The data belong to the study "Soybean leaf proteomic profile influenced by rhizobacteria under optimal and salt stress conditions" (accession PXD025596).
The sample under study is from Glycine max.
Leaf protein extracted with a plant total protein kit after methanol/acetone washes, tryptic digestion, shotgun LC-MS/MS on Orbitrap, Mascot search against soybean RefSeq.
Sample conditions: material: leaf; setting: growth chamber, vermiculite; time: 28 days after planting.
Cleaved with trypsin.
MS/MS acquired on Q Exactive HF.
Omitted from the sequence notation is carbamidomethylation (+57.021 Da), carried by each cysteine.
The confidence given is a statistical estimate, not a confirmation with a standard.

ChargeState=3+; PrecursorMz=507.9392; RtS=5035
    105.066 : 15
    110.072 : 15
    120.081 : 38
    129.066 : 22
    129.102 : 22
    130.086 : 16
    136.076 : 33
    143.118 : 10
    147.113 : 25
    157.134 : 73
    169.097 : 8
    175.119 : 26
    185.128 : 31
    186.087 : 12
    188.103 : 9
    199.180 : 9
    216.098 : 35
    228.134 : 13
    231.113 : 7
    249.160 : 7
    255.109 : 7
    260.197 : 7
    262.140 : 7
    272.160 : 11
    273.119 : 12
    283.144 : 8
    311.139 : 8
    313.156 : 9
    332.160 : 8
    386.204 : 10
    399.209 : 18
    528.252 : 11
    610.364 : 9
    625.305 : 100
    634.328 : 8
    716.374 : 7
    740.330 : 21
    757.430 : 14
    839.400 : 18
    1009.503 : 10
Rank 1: ALINTGLVDPESHR
Estimated confidence: high
Lower-ranked matches: -
PTMs: none
Molecular formula: C65H108N20O22
Precursor error: +0.7 ppm
Matched intensity: 59%
Backbone bonds with an ion: 8 of 13
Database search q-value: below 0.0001
Assigned peaks:
m/z 625.305: y5
m/z 157.134: a2
m/z 216.098: internal-NT
m/z 185.128: b2
m/z 175.119: y1
m/z 740.330: y6
m/z 839.400: y7
m/z 399.209: y3
m/z 110.072: imm H
m/z 228.134: internal-IN
m/z 273.119: internal-NTG
m/z 272.160: internal-TGL
m/z 528.252: y4
m/z 386.204: internal-INTG
m/z 1009.503: y9
m/z 313.156: y5++
m/z 188.103: internal-NT-CO
m/z 255.109: internal-NTG-H2O